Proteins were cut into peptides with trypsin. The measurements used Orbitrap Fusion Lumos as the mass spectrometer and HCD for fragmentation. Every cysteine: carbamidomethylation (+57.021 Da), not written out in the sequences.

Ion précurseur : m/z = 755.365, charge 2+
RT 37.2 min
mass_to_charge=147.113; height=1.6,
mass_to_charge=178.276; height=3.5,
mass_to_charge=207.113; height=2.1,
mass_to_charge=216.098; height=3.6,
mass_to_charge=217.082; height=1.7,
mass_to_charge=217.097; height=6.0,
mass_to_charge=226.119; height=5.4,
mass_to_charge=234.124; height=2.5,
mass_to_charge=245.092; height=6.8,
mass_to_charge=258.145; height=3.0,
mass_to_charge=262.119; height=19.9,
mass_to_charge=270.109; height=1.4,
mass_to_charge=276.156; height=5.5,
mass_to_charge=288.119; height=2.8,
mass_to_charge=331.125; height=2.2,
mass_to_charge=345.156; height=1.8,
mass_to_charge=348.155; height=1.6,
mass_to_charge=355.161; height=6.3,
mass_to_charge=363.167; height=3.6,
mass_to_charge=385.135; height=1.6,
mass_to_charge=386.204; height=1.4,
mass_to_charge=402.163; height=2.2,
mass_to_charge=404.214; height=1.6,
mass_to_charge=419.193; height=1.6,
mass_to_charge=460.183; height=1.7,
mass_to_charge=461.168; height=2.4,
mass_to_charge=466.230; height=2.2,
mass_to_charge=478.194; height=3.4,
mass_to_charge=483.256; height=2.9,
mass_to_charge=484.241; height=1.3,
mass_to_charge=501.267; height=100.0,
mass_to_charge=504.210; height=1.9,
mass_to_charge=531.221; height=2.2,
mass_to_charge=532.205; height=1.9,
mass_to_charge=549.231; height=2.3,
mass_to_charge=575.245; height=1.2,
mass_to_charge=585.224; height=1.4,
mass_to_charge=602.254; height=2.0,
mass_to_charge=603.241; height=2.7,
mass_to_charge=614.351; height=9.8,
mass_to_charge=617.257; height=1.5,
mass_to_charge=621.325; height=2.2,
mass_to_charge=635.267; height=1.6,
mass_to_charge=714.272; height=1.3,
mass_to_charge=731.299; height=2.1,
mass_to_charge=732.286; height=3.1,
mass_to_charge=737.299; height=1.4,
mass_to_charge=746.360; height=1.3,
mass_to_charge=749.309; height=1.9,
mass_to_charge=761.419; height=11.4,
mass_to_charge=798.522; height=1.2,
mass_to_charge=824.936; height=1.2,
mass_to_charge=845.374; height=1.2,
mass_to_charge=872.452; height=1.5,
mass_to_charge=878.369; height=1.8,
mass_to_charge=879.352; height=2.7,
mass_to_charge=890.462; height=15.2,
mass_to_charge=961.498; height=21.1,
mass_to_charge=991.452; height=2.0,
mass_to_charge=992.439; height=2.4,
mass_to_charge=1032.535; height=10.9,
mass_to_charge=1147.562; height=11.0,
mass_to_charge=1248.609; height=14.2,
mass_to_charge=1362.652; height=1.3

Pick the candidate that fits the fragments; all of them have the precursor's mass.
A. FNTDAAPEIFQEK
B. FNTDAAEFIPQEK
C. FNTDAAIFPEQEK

B. Match counts for b and y ions: 13 for A, 17 for B and 13 for C.

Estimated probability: 0.99
Peak assignments:
501.27  y4
961.50  y8
262.12  b2
890.46  y7
1248.61  y11
761.42  y6
1147.56  y10
1032.54  y9
614.35  y5
245.09  b2-NH3
355.16  PQE internal
276.16  y2
226.12  PQ internal
363.17  b3
216.10  NT internal
478.19  b4
732.29  b7-NH3
258.15  y2-H2O
483.26  y4-H2O
288.12  TDA internal
603.24  b6-NH3
879.35  b8-NH3
234.12  a2
992.44  b9-NH3
461.17  b4-NH3
549.23  b5
531.22  b5-H2O
402.16  NTDA internal
331.13  NTD internal
731.30  b7-H2O
991.45  b9-H2O
602.25  b6-H2O
532.21  b5-NH3
749.31  b7
345.16  b3-H2O
878.37  b8-H2O
217.08  TD internal
460.18  b4-H2O
404.21  y3
419.19  AAEF internal
147.11  y1
348.16  AEF internal
872.45  y7-H2O
386.20  y3-H2O
270.11  TDA-H2O internal
484.24  y4-NH3
1362.65  y12
746.36  p-H2O(2+)